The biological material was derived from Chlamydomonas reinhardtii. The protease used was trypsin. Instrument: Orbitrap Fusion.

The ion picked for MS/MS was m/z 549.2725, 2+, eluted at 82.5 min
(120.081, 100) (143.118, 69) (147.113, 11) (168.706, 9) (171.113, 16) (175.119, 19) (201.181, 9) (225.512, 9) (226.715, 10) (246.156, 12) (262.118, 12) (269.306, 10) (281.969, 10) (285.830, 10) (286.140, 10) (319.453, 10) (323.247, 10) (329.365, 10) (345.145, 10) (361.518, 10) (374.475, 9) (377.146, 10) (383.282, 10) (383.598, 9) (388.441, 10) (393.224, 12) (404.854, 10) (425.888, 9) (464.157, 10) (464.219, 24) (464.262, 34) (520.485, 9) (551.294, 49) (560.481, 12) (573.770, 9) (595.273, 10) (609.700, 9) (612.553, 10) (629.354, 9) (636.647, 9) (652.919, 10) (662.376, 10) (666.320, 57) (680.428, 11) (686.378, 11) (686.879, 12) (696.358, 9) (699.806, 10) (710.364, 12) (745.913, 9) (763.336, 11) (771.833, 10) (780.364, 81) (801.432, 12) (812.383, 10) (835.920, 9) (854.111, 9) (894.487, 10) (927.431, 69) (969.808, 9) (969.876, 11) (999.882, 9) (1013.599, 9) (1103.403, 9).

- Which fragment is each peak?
  y1 = 175.119; y2 = 246.156; y3 = 393.224; y4 = 464.262; y5 = 551.294; y6 = 666.320; y7 = 780.364; y8 = 927.431; y8^2 = 464.219; b2 = 171.113; y7-17 = 763.336; a2 = 143.118; internal-FN = 262.118; internal-FND = 377.146; imm(F) = 120.081

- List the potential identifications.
  * GLFNDSAFAR, firm, 99%

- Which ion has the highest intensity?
  The signal at m/z 120.081 corresponds to imm(F), namely the immonium ion of phenylalanine.

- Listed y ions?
  y1, y2, y3, y4, y5, y6, y7 and y8.

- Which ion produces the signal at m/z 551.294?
  m/z 551.294 is identified as y5, representing the last 5 residues (SAFAR), charge 1+.